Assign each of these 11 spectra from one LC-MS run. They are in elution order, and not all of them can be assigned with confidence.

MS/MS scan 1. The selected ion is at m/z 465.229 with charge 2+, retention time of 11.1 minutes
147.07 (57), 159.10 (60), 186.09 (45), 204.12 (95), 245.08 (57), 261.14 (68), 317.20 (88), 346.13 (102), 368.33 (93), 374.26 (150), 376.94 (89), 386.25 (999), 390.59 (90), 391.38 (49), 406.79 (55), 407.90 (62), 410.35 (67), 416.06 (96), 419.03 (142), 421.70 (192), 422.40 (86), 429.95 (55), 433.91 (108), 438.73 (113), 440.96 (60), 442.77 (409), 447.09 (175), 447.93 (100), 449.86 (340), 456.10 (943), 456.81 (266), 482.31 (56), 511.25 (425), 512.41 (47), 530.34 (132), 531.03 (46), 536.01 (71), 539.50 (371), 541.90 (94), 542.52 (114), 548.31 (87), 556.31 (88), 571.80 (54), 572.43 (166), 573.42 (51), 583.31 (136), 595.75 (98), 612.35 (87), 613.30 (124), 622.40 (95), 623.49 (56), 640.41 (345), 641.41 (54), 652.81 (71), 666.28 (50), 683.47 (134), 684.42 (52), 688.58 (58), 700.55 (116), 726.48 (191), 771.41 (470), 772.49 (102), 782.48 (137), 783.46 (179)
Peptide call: unidentified

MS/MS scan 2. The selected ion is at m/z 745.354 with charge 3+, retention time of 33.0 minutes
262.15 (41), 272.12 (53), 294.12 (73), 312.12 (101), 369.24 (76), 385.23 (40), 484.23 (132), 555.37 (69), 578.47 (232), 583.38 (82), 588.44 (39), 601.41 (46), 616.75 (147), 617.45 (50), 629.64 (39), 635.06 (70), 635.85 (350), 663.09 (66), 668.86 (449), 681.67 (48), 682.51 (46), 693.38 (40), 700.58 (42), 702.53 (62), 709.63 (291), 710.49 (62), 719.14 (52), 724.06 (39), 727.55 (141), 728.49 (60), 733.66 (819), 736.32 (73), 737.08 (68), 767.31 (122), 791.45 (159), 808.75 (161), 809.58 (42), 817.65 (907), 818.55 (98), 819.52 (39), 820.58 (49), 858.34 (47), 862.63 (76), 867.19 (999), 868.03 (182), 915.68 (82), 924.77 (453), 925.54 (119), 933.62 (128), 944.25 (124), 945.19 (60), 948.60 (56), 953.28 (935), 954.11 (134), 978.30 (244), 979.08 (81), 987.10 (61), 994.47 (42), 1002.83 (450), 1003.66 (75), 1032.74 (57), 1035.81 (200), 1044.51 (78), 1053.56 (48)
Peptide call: ETVGNVTDN(deam)KNLENEGKEDK
How sure: 0.45
Other contenders: ETVGNVTDNKN(deam)LENEGKEDK 0.30; ETVGN(deam)VTDNKNLENEGKEDK 0.15; ETVGNVTDNKNLEN(deam)EGKEDK 0.05
The site of the modification is ambiguous.
Marked peaks for the leading candidate:
  262.15 y2
  312.12 b3-H2O
  369.24 b4-H2O
  484.23 b5-NH3
  578.47 b11-H2O 2+
  583.38 b6-NH3
  588.44 y10 2+
  616.75 y16 3+
  635.85 y17 3+
  668.86 y18 3+
  709.63 y12 2+
  767.31 y13 2+
  817.65 y14 2+
  867.19 y15 2+
  924.77 y16 2+
  948.60 y8
  953.28 y17 2+
  978.30 b18-H2O 2+ or b18-NH3 2+
  987.10 b18 2+
  1002.83 y18 2+
  1035.81 b19-H2O 2+ or b19-NH3 2+

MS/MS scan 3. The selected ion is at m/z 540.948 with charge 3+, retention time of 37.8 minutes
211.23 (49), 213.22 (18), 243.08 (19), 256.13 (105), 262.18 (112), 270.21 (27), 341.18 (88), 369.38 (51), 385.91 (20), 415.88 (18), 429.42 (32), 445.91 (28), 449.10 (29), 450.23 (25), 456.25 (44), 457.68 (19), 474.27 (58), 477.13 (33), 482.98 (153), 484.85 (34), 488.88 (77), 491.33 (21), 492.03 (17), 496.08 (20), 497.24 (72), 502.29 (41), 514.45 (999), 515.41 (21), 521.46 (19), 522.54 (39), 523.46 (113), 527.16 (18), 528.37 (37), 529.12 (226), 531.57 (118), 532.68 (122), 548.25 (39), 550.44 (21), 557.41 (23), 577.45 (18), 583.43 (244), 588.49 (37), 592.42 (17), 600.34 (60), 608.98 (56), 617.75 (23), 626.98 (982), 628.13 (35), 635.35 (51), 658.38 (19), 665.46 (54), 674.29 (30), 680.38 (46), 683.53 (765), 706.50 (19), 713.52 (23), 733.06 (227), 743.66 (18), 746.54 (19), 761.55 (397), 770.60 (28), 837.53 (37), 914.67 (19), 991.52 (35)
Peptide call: VGVLSTAYNNKPN(deam)SR
How sure: 0.95
Marked peaks:
  256.13 b3
  262.18 y2
  341.18 a4
  369.38 b4
  474.27 y4
  497.24 y8 2+
  532.68 y9 2+
  557.41 b6
  583.43 y10 2+
  626.98 y11 2+
  680.38 b13 2+
  683.53 y12 2+
  733.06 y13 2+
  761.55 y14 2+

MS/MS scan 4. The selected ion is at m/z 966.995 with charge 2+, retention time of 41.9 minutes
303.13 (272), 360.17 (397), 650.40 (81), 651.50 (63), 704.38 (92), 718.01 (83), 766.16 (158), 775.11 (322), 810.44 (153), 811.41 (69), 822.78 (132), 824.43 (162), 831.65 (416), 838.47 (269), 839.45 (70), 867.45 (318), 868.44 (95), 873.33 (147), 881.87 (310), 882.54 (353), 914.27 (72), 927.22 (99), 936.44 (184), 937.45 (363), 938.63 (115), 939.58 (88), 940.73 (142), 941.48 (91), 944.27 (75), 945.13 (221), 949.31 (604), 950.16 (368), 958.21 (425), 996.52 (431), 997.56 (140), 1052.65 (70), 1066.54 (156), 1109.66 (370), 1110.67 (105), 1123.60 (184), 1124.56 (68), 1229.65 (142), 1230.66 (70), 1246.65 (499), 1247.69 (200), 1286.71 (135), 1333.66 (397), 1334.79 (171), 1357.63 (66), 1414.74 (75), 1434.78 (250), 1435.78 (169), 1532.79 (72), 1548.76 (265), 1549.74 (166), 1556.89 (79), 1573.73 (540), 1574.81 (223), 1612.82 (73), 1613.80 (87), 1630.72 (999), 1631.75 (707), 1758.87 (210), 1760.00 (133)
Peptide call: GITINTSHIEYQTDK(cam)R
How sure: 0.35
Other contenders: GITINTSHIEYQTD(cam)KR 0.25; GITINTSHIE(cam)YQTDKR 0.10
The site of the modification is ambiguous.
Marked peaks for the leading candidate:
  360.17 y2
  704.38 y5
  718.01 y11 2+
  775.11 y12 2+
  824.43 b8
  831.65 y13 2+
  867.45 y6
  868.44 y6 M+1
  881.87 y14 2+
  937.45 b9
  958.21 precursor-H2O 2+
  996.52 y7
  997.56 y7 M+1
  1066.54 b10
  1109.66 y8
  1110.67 y8 M+1
  1229.65 b11
  1230.66 b11 M+1
  1246.65 y9
  1247.69 y9 M+1
  1333.66 y10
  1334.79 y10 M+1
  1357.63 b12
  1434.78 y11
  1435.78 y11 M+1
  1548.76 y12
  1549.74 y12 M+1
  1556.89 b14-NH3
  1573.73 b14
  1574.81 b14 M+1
  1758.87 b15
  1760.00 b15 M+1

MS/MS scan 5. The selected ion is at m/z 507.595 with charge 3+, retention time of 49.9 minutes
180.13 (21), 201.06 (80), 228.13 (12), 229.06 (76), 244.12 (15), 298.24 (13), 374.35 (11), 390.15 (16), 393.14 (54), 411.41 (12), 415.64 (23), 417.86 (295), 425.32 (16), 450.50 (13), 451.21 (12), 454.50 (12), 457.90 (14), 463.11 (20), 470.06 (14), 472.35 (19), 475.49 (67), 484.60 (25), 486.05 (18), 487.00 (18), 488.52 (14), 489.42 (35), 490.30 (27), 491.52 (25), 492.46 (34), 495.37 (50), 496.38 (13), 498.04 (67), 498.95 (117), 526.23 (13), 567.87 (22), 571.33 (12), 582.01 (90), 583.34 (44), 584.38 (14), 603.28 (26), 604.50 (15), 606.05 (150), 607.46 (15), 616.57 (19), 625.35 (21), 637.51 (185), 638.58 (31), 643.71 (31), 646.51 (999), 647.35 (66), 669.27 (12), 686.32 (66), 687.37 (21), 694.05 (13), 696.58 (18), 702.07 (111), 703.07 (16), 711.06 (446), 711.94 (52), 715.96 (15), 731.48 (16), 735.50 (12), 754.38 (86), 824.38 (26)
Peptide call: VEENVDVKEVMTK selected as M+1
How sure: 0.99
Marked peaks:
  201.06 a2
  229.06 b2
  393.14 b7 2+
  417.86 y7 2+
  475.49 y8 2+
  582.01 y10 2+
  646.51 y11 2+
  686.32 b6
  702.07 y12-H2O 2+
  711.06 y12 2+

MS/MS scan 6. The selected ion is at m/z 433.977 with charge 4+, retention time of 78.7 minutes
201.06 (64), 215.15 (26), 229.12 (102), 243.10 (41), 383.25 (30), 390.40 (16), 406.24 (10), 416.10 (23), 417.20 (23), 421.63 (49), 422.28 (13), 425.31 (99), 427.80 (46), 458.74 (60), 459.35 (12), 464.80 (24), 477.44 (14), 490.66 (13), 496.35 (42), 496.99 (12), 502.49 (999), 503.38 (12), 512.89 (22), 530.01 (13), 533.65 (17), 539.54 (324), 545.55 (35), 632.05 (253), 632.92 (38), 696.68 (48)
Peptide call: VELEN(deam)GHEILAHVSGK
How sure: 0.90
Marked peaks:
  201.06 a2
  229.12 b2
  464.80 y13 3+
  502.49 y14 3+
  539.54 y15-H2O 3+
  632.05 y12 2+
  696.68 y13 2+

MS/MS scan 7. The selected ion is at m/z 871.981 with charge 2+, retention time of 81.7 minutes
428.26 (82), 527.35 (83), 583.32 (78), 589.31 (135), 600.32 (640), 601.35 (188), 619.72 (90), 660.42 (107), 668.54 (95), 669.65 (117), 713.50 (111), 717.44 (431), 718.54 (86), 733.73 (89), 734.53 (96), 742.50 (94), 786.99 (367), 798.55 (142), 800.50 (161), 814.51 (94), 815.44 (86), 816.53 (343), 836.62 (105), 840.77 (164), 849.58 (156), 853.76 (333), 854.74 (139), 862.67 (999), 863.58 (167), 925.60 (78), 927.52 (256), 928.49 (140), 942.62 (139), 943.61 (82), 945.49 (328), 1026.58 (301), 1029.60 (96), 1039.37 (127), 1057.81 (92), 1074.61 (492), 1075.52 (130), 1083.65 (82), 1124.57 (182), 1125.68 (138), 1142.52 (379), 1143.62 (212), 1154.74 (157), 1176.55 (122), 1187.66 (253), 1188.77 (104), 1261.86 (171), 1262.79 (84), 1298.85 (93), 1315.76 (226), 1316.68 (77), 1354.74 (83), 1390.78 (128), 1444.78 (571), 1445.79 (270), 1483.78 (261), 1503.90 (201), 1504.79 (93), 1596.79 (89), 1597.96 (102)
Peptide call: (cam)-LKEQLEEVGATVEIK
How sure: 0.30
Other contenders: (cam)-LKEQLEEVGATVELK 0.30; LK(cam)EQLEEVGATVEIK 0.10
Marked peaks for the leading candidate:
  428.26 b3
  589.31 y5
  660.42 y6
  717.44 y7
  718.54 y7 M+1
  742.50 b13 2+
  786.99 y14 2+
  798.55 b6
  816.53 y8
  862.67 precursor-H2O 2+
  927.52 b7
  945.49 y9
  1026.58 b8
  1074.61 y10
  1075.52 y10 M+1
  1083.65 b9
  1154.74 b10
  1187.66 y11
  1188.77 y11 M+1
  1315.76 y12
  1316.68 y12 M+1
  1354.74 b12
  1444.78 y13
  1445.79 y13 M+1
  1483.78 b13
  1596.79 b14
  1597.96 b14 M+1

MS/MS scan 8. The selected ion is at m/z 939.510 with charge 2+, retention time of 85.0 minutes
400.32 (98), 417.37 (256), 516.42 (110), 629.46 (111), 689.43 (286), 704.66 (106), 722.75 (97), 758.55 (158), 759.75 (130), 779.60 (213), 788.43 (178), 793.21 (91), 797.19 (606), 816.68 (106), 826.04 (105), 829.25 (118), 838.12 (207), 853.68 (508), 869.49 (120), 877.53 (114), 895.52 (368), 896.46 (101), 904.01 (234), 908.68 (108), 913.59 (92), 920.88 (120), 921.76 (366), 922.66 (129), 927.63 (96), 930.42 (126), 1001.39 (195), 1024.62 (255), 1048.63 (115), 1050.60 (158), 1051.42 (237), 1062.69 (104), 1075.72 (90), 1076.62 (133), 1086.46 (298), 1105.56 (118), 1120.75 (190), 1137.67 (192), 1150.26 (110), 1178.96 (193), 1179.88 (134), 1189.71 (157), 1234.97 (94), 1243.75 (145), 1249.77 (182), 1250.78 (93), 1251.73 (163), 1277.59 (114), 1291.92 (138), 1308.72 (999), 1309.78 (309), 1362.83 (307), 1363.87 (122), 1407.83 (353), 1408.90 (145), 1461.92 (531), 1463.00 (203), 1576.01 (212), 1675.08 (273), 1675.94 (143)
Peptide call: ATIGQVGNLQ(deam)HELVNVGK
How sure: 0.98
Marked peaks:
  400.32 y4-NH3
  417.37 y4
  516.42 y5
  629.46 y6
  704.66 y13 2+
  758.55 y7
  797.19 y15 2+
  838.12 b16 2+
  853.68 y16 2+
  895.52 y8
  896.46 y8 M+1
  904.01 y17 2+
  1024.62 y9
  1120.75 b11 or y10-NH3
  1137.67 y10
  1249.77 b12
  1250.78 b12 M+1
  1251.73 y11
  1308.72 y12
  1309.78 y12 M+1
  1362.83 b13
  1363.87 b13 M+1
  1407.83 y13
  1408.90 y13 M+1
  1461.92 b14
  1463.00 b14 M+1
  1576.01 b15
  1675.08 b16
  1675.94 b16 M+1

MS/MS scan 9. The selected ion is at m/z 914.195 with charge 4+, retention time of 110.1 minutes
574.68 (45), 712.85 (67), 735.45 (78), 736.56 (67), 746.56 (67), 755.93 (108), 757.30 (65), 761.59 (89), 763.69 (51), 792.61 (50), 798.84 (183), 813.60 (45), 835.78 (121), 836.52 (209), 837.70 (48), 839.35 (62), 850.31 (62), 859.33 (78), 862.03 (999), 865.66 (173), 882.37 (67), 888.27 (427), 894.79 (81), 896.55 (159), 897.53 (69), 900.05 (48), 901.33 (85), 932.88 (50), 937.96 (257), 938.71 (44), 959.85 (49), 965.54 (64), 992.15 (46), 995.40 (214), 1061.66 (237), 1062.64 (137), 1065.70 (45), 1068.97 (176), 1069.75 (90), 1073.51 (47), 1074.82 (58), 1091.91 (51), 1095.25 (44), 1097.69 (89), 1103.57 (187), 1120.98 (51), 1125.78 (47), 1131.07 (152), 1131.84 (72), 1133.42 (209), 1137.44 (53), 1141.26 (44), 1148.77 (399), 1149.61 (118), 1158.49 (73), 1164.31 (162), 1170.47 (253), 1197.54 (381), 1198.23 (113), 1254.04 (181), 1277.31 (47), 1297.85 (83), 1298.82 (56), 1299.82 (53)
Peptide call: SIEAHPN(deam)ATVQFNHEVVDFEQLSNGQWEVTVK
How sure: 0.40
Other contenders: SIEAHPNATVQ(deam)FNHEVVDFEQLSNGQWEVTVK 0.25; SIEAHPNATVQFN(deam)HEVVDFEQLSNGQWEVTVK 0.10
The site of the modification is ambiguous.
Marked peaks for the leading candidate:
  761.59 y6
  798.84 b21 3+
  865.66 b23 3+
  888.27 b16 2+
  937.96 b17 2+
  995.40 b18 2+
  1068.97 b19 2+
  1133.42 b20 2+
  1197.54 b21 2+
  1254.04 b22 2+
  1297.85 b23 2+

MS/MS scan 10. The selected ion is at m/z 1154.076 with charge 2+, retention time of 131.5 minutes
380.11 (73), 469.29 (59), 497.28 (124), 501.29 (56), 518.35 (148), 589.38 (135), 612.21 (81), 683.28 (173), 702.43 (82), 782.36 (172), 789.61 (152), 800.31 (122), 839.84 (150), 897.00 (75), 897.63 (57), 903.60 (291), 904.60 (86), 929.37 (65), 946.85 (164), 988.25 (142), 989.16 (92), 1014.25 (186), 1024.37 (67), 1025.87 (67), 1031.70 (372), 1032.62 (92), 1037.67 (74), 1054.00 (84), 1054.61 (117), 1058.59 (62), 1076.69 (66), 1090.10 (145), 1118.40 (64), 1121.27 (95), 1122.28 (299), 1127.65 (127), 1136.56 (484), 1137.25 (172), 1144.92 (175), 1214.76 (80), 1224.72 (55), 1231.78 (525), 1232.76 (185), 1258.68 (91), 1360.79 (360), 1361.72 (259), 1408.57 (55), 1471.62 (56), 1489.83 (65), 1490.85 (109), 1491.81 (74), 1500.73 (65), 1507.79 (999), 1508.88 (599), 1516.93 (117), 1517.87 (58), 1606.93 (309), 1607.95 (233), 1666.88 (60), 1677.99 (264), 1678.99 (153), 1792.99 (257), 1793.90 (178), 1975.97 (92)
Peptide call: EAGSAVDAVFESIQNSLAK(cam)GEK
How sure: 0.50
Other contenders: EAGSAVDAVFESIQNSLAKGE(cam)K 0.20
The site of the modification is ambiguous.
Marked peaks for the leading candidate:
  497.28 b6-H2O
  501.29 y4-NH3
  518.35 y4
  589.38 y5
  683.28 b8-H2O
  702.43 y6
  782.36 b9-H2O
  789.61 y7
  839.84 y15 2+
  897.00 y16 2+
  903.60 y8
  904.60 y8 M+1
  946.85 y17 2+
  988.25 b19 2+
  1025.87 y19 2+
  1031.70 y9
  1032.62 y9 M+1
  1054.00 y20 2+
  1058.59 b11-H2O
  1076.69 b11
  1127.65 y10-NH3
  1214.76 y11-NH3
  1231.78 y11
  1232.76 y11 M+1
  1258.68 b13-H2O
  1360.79 y12
  1361.72 y12 M+1
  1489.83 y13-H2O
  1490.85 y13-NH3 or a15
  1500.73 b15-H2O
  1507.79 y13
  1508.88 y13 M+1
  1606.93 y14
  1607.95 y14 M+1
  1677.99 y15
  1678.99 y15 M+1
  1792.99 y16
  1793.90 y16 M+1

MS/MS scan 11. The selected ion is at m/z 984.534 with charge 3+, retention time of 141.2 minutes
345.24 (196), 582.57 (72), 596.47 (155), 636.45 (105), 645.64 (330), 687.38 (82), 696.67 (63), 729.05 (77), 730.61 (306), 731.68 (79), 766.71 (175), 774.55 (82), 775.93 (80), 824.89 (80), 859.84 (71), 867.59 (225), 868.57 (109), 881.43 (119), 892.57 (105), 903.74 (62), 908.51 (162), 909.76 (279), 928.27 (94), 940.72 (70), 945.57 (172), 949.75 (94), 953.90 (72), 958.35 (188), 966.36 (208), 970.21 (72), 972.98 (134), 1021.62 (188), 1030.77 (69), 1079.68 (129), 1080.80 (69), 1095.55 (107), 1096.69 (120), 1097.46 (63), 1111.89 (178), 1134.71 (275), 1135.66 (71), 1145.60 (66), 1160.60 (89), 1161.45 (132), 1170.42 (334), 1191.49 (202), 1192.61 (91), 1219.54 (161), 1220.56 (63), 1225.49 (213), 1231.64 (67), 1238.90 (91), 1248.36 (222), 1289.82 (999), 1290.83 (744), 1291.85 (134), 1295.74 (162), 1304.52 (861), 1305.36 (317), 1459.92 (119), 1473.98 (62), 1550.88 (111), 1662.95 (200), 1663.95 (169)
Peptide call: (cam)-LGFKEMEEIGLSTGLPLVLHGGTGIPTK
How sure: 0.60
Other contenders: LGFK(cam)EMEEIGLSTGLPLVLHGGTGIPTK 0.10
The site of the modification is ambiguous.
Marked peaks for the leading candidate:
  345.24 y3
  596.47 b10 2+
  645.64 y13 2+
  696.67 b12 2+
  730.61 y8 or y15 2+
  766.71 b14-H2O 2+
  774.55 y23 3+
  824.89 y17 2+
  867.59 y9
  868.57 y9 M+1
  881.43 y18 2+
  892.57 b7
  909.76 y19 2+
  928.27 b17-H2O 2+ or y27 3+
  966.36 y20 2+
  1021.62 b8
  1030.77 y21 2+
  1079.68 y11
  1080.80 y11 M+1
  1095.55 y22 2+
  1111.89 b20 2+
  1134.71 b9
  1135.66 b9 M+1
  1191.49 b10
  1219.54 b23 2+
  1225.49 y24 2+
  1238.90 b24-H2O 2+
  1289.82 y13
  1290.83 y13 M+1
  1304.52 b25 2+
  1459.92 y15
  1662.95 b15
  1663.95 b15 M+1

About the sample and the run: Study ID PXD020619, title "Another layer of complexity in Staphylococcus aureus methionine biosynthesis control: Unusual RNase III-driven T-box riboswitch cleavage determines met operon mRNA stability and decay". Sampled organism(s): Staphylococcus aureus subsp. aureus str. Newman. Experimental condition: strain: Newman; material: cells; medium: chemically defined medium without methionine; treatment: methionine addition after methionine deprivation; dose: 10 mM methionine; time: 240 min after methionine addition; method: Orbitrap Elite, label-free. Digestion was done with trypsin. Fragmentation: CID. Fragment tolerance: 0.5 m/z.